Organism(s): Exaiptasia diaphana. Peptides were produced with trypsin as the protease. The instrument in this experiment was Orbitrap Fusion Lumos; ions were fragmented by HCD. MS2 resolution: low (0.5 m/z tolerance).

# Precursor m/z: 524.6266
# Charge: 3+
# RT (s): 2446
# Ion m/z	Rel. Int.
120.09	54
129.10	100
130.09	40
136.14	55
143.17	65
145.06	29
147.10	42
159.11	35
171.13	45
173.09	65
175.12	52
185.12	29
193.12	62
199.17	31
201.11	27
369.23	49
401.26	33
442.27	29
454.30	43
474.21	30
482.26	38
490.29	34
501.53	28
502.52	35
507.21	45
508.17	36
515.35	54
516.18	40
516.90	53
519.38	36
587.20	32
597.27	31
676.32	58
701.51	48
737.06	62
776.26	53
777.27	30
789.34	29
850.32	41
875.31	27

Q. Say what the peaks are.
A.
ion	m/z
y1 +K	147.10
y4 +LTE	490.29
y6 +SV	676.32
y7 +I	789.34
y10++ +GEG	516.90
y14++	701.51
y15++ +A	737.06
b2 +VA	171.13
b7	597.27
y1-H2O	129.10
a2	143.17

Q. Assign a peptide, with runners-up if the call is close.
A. VASKGPGEGISVLTEK (high)

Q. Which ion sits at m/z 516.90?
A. m/z: 516.90 | Ion: y10++ | Description: the last 10 residues (GEGISVLTEK), charge 2+

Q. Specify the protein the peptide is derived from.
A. Macro domain-containing protein (A0A913XVY8), residues 171 to 186.

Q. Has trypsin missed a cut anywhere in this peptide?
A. Count: 1. Location: after K4.

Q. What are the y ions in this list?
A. y1, y4, y6, y7, y10, y14 and y15.